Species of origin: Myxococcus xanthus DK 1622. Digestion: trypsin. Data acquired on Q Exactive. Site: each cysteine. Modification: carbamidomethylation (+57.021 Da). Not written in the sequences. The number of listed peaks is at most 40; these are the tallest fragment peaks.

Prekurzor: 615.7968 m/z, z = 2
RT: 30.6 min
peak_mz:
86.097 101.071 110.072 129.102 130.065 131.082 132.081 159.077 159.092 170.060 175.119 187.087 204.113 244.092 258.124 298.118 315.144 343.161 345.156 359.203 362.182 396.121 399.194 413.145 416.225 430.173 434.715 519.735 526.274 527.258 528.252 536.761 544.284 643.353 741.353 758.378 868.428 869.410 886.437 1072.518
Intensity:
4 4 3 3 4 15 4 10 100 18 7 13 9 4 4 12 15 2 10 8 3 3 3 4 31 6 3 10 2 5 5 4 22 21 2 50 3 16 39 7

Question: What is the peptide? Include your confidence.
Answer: SAWQDVQGPSR
Reliability: almost certain

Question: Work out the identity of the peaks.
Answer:
ion	m/z
y1	175.119
y3	359.203
y4	416.225
y5	544.284
y6	643.353
y7	758.378
y8	886.437
y9	1072.518
y9^2	536.761
b2	159.077
b3	345.156
y4-NH3	399.194
y5-H2O	526.274
y5-NH3	527.258
y7-NH3	741.353
y8-H2O	868.428
y8-NH3	869.410
y8-H2O^2	434.715
y9-NH3^2	528.252
a2	131.082
int(QD)	244.092
int(AW)	258.124
int(WQ)	315.144
int(QDV)	343.161
int(WQD)	430.173
imm(Q)	101.071
imm(W)	159.092

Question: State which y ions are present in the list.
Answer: y1, y3, y4, y5, y6, y7, y8 and y9.

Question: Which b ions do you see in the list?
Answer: b2 and b3.